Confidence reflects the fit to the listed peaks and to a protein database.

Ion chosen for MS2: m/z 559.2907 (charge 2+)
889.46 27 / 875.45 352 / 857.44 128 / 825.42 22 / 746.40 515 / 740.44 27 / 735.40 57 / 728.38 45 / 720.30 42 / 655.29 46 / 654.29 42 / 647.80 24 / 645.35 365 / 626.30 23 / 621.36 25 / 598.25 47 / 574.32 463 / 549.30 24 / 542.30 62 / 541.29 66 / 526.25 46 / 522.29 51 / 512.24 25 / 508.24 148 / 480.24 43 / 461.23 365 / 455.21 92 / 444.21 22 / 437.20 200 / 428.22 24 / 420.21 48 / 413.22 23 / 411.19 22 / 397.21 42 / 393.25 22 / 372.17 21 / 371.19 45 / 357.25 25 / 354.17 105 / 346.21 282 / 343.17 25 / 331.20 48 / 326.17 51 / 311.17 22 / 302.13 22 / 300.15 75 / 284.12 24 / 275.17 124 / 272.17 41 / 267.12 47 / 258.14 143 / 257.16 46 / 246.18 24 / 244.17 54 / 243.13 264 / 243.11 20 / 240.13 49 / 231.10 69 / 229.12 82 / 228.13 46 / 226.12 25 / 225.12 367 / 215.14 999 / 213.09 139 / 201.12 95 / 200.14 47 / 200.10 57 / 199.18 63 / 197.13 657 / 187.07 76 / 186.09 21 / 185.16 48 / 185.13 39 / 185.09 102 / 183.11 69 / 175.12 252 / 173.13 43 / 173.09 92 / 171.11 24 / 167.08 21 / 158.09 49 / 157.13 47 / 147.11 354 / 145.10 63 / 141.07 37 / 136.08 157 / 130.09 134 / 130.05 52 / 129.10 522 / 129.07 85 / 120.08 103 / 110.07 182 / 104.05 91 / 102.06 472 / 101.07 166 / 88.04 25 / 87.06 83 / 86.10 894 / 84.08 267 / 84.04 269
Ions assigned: 147.11 [y1 +K], 275.17 [y2 +Q], 346.21 [y3 +A], 461.23 [y4 +D], 574.32 [y5 +L], 645.35 [y6 +A], 746.40 [y7 +T], 875.45 [y8 +E], 243.13 [b2 +EL], 372.17 [b3 +E], 129.10 [y1-H2O], 130.09 [y1-NH3], 257.16 [y2-H2O], 258.14 [y2-NH3], 444.21 [y4-NH3], 857.44 [y8-H2O], 225.12 [b2-H2O], 354.17 [b3-H2O], 455.21 [b4-H2O], 526.25 [b5-H2O], 102.06 [a1], 215.14 [a2], 145.10 [internal-TA-CO], 157.13 [internal-AL-CO], 173.09 [internal-TA], 185.13 [internal-AL], 187.07 [internal-DA], 200.10 [internal-AQ], 201.12 [internal-LD-CO], 213.09 [internal-ET-H2O], 229.12 [internal-LD], 231.10 [internal-ET], 284.12 [internal-ETA-H2O], 300.15 [internal-ALD], 302.13 [internal-ETA], 371.19 [internal-ALDA], 84.04 [Imm-E-H2O], 84.08 [Imm-K-NH3], 86.10 [Imm-L/I], 88.04 [Imm-D], 101.07 [Imm-Q]
ID: ELETALDAQK - almost certain
Formula: C47H80N12O19
Precursor mass error: +0.5 ppm
Cleavages seen: 8 of 9
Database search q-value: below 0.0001
Residues whose order the peaks leave open: E1-L2

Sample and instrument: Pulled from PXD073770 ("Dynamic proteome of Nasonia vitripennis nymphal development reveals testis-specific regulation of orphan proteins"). The sample was sourced from Nasonia vitripennis. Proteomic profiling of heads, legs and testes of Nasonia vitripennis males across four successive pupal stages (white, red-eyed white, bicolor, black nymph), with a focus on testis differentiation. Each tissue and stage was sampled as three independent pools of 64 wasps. Proteolysis: trypsin. Spectrometer: Q Exactive HF.